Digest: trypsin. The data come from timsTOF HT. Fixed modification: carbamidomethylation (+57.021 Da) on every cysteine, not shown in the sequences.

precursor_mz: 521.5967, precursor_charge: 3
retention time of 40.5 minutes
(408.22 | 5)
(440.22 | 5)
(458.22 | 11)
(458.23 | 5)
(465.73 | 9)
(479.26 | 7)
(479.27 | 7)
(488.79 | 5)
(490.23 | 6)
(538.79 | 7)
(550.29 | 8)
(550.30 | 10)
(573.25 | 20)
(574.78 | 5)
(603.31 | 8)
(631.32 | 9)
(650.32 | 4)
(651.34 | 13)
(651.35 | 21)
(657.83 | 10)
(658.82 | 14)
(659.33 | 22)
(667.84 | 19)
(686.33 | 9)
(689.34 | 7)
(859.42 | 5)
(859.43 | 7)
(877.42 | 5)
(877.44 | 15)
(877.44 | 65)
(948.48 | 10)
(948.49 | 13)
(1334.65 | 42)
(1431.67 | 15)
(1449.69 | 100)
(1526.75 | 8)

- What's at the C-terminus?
  Lysine (K).

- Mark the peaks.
  408.22: y3
479.26: y4
550.30: y5
651.34: y6
877.44: y8
948.48: y9
538.79: y10++
603.31: y11++
1334.65: y12
667.84: y12++
1449.69: y13
686.33: b6
859.43: y8-H2O
465.73: y9-H2O++
658.82: y12-H2O++
659.33: y12-NH3++
1431.67: y13-H2O

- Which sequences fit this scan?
  LDEEKAPETAANFK (high)